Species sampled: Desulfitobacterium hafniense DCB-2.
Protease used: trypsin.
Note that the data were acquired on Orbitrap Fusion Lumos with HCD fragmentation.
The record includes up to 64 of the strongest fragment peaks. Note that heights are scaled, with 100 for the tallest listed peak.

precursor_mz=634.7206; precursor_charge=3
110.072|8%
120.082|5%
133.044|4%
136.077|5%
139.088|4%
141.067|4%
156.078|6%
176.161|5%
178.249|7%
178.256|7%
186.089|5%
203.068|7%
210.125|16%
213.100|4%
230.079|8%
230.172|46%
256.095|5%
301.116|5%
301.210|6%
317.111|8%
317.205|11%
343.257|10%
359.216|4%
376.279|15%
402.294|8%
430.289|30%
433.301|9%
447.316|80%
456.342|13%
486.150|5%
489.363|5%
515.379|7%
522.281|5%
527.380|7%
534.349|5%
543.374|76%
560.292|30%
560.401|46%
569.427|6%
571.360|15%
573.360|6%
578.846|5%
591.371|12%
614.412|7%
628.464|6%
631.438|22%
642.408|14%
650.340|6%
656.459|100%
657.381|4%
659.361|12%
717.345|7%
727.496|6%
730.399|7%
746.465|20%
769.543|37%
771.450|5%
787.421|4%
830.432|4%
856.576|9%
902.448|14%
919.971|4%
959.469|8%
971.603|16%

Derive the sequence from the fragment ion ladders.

With m/z 634.7206 and charge 3+, the precursor has a neutral mass of 1901.140 Da.

y ions: C-terminus first, starting mass water plus a proton (19.018):
y2 447.316: +428.298 = tentatively A + K(+229.16), order unknown
y3 560.401: +113.085 = L/I
y4 631.438: +71.037 = A
y5 746.465: +115.027 = D
Gap from the last y ion to MH+: 1155.68 = residues not identified by this step

Here is the b series, read from the N-terminus and starting from a proton (1.007):
b1 317.205: +316.198 = S with the terminal +229.16
b2 430.289: +113.084 = L/I
b3 543.374: +113.085 = L/I
b4 656.459: +113.085 = L/I
b5 769.543: +113.084 = L/I
b6 856.576: +87.033 = S
b7 971.603: +115.027 = D

The complement of y 746.465 lies 185.09 from b 971.603: tentatively A + N, or G + Q, order unknown

Result: (tmt)-SLLLLSD(185.09 Da)DAL(428.298 Da), incomplete where a mass is shown. L is written for L/I.

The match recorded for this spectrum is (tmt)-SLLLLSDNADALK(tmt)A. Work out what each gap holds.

185.09 = NA (calculated 185.080)
428.298 = K(tmt)A (calculated 428.295)
Whole peptide: calculated 1901.124 Da, measured 1901.140.

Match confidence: 99%
Explained peaks: {"internal NA": 186.09, "internal SD": 203.07, "internal DN": 230.08, "whole tag": 230.17, "internal DNA": 301.12, "internal SDN": 317.11, "b1": 317.21, "a2": 402.29, "b2": 430.29, "y2": 447.32, "a3": 515.38, "b3": 543.37, "y3": 560.40, "y4-NH3": 614.41, "a4": 628.46, "y4": 631.44, "b4": 656.46, "y5": 746.47, "b5": 769.54, "b6": 856.58, "b7": 971.60}